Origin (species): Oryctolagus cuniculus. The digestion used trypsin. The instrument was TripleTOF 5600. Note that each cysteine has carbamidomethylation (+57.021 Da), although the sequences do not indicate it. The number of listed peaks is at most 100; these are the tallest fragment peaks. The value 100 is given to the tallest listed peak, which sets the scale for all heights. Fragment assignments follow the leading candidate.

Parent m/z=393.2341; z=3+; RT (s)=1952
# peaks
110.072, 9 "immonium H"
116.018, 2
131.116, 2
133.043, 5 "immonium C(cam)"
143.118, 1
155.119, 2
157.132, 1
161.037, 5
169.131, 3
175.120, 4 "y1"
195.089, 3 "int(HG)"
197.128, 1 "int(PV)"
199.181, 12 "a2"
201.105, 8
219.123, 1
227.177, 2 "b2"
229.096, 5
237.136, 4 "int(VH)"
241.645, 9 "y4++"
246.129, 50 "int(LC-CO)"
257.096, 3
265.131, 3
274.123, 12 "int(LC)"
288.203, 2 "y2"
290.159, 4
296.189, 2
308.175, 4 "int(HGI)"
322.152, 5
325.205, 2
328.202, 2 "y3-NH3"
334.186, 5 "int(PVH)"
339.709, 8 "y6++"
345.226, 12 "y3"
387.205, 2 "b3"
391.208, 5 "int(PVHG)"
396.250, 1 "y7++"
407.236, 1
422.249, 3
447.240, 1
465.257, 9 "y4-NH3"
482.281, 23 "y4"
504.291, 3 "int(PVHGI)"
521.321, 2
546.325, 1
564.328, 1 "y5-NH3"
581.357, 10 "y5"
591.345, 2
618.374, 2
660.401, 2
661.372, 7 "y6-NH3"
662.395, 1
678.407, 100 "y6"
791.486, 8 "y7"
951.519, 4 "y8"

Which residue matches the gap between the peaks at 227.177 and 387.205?
A residue mass of 160.031, that of cysteine (C) with carbamidomethylation, matches the observed gap of 160.028.

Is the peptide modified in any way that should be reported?
No, none to report.

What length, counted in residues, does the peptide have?
10 residues in total.

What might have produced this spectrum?
LLCIPVHGIR (confidence 0.99)

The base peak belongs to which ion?
The signal at m/z 678.407 is annotated y6: the last 6 residues (PVHGIR), charge 1+.

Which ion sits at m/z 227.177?
The signal at m/z 227.177 is annotated b2: the first 2 residues (LL), charge 1+.

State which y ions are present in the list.
y1, y2, y3, y4, y5, y6, y7 and y8.